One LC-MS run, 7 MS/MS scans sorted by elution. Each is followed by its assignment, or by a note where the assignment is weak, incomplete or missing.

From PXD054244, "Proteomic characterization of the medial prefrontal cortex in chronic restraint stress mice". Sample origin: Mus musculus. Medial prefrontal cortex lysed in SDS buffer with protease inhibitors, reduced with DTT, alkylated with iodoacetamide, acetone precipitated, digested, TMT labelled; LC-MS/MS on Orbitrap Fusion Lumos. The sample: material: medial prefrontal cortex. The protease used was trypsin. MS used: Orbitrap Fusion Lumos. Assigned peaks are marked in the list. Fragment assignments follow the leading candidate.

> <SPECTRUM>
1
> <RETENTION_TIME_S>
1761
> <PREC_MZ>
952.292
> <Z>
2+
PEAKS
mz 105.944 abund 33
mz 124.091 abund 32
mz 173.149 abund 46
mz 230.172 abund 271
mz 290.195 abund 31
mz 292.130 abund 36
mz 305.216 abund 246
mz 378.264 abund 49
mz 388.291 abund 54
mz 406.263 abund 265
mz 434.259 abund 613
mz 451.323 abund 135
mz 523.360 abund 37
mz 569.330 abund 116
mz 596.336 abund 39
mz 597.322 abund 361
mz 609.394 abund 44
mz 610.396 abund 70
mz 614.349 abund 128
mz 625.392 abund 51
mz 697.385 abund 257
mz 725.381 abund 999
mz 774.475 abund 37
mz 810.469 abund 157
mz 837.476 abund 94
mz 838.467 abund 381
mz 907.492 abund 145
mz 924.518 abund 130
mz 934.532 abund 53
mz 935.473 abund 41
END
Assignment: unassigned

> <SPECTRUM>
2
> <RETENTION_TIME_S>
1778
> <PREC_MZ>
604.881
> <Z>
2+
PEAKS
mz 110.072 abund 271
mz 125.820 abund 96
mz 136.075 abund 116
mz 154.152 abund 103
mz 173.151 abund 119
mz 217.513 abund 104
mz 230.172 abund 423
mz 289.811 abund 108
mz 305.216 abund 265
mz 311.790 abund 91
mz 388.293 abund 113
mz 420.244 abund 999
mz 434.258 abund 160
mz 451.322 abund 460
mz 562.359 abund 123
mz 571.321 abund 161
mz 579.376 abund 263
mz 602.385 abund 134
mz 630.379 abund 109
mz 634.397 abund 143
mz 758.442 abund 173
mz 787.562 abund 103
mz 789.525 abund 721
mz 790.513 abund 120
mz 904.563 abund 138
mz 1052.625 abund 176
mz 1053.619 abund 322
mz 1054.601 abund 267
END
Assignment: not identified

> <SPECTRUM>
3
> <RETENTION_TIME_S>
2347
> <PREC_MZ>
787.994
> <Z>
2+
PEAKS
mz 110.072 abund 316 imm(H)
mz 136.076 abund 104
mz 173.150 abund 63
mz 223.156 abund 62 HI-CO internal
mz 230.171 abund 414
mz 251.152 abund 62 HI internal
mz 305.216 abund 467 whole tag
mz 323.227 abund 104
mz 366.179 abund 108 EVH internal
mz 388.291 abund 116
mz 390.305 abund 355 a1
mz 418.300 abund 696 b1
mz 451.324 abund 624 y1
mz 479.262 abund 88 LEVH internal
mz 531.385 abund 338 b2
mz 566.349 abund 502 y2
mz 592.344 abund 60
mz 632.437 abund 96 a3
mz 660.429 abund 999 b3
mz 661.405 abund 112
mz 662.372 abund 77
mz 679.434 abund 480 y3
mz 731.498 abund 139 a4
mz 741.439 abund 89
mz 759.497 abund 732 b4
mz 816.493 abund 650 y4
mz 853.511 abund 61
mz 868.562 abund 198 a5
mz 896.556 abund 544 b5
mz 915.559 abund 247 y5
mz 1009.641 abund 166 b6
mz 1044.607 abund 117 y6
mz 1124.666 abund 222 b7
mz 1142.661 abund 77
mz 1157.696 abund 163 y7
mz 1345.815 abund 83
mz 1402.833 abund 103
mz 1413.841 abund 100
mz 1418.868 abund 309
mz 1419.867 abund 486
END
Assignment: [TMTpro]-ILEVHIDK[TMTpro]
Confidence: 95%
Calculated monoisotopic mass: 1573.9689 Da
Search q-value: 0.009
Protein: DnaJ homolog subfamily A member 1 (Dnaja1, P63037)

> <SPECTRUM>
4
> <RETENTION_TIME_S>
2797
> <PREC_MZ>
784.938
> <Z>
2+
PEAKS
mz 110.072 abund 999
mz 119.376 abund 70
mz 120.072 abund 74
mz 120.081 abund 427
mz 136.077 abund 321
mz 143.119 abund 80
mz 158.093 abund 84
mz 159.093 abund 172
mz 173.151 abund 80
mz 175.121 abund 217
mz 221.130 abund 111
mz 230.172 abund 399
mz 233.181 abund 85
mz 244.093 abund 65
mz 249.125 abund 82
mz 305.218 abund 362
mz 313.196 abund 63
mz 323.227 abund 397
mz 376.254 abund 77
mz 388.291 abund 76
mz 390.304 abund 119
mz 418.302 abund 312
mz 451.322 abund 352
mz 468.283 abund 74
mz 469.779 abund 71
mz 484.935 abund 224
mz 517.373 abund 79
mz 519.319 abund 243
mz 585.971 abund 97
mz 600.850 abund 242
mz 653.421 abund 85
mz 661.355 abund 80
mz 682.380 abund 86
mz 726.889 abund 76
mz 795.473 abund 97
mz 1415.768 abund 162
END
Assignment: no confident match

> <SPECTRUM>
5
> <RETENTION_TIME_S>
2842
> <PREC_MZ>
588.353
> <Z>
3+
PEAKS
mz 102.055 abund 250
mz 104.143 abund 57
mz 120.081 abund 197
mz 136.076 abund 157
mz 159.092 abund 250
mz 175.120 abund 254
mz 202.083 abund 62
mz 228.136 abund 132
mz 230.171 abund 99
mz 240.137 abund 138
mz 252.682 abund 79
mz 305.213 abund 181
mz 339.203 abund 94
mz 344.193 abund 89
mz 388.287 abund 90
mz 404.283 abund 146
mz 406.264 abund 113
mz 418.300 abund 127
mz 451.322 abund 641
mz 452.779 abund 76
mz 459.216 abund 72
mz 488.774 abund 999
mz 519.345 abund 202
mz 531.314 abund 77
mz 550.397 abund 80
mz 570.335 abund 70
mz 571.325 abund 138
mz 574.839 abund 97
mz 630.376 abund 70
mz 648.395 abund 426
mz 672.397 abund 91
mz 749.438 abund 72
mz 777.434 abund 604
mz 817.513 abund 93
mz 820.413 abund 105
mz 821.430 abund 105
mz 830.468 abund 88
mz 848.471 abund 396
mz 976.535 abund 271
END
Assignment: no reliable match

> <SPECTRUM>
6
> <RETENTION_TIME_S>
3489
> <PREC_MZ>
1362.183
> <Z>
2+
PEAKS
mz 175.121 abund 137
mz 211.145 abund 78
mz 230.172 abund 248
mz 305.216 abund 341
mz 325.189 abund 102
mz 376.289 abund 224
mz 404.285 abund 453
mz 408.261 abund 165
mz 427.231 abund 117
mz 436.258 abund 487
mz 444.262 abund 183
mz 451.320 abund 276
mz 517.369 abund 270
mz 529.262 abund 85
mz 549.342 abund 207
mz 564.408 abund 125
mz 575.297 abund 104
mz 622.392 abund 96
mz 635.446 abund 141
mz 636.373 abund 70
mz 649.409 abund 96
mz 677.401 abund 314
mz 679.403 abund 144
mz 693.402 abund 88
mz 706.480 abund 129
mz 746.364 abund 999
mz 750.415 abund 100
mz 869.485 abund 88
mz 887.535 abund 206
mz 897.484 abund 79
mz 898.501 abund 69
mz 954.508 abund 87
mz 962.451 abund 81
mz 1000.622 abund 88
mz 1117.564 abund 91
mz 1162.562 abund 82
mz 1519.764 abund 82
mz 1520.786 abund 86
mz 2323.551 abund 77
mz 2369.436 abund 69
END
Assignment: unidentified

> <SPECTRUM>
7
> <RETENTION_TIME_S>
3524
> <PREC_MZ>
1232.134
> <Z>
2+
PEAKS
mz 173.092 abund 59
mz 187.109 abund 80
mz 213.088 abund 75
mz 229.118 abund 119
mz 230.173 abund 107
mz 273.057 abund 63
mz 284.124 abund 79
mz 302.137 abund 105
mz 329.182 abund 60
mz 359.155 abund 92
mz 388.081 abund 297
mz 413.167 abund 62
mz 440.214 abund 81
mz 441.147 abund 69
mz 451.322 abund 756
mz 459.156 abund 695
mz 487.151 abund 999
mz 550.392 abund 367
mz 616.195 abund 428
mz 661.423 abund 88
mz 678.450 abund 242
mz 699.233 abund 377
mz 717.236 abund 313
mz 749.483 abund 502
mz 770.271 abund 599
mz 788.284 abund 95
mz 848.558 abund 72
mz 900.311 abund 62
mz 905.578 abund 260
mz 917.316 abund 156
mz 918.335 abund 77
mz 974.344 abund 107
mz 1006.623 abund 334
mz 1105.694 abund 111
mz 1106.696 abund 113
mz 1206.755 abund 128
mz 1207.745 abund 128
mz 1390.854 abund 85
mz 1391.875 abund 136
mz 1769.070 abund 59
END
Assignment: no peptide assigned